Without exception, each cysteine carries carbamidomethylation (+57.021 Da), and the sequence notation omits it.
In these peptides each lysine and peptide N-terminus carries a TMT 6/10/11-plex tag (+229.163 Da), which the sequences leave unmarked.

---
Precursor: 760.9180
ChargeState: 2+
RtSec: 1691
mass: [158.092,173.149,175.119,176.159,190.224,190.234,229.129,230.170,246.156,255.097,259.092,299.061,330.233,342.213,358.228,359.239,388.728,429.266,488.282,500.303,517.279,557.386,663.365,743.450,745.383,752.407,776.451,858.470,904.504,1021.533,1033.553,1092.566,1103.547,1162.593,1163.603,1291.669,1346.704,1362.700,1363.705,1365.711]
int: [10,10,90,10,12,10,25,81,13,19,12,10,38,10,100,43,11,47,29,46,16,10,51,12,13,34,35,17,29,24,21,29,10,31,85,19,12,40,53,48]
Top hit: QAAYLQEEIAR (99%)
Molecular formula: C64[13C]4H110N17[15N]O21 | Monoisotopic mass: 1519.8197 Da | Precursor error: +1.1 ppm | Backbone bonds with an ion: 10 of 10 | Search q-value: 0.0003 | Protein match: GAF domain-containing protein (DQK91_13385, A0A6P1ZES4) | Position in protein: 175-185 | Species: Oceanidesulfovibrio marinus | Measured neutral mass: 1519.821 Da | Order not shown by the fragments: none
Peak assignments:
y1-NH3 158.092
y1 175.119
y2-NH3 229.129
tag ion 230.170
y2 246.156
internal EE 259.092
a1 330.233
y3-NH3 342.213
b1 358.228
y3 359.239
b2 429.266
y4 488.282
b3 500.303
b4 663.365
y6 745.383
precursor-NH3++ 752.407
b5 776.451
y7 858.470
b6 904.504
y8 1021.533
b7 1033.553
y9 1092.566
b8 1162.593
y10 1163.603
b10 1346.704

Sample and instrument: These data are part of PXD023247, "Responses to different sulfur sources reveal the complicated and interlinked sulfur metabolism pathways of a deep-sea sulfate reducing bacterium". The sample analysed here came from Oceanidesulfovibrio marinus. Sample details: run type: fraction series; strain: CS1; material: cells. Proteins were subjected to digestion with trypsin. Instrument: Q Exactive Plus; fragmentation: HCD.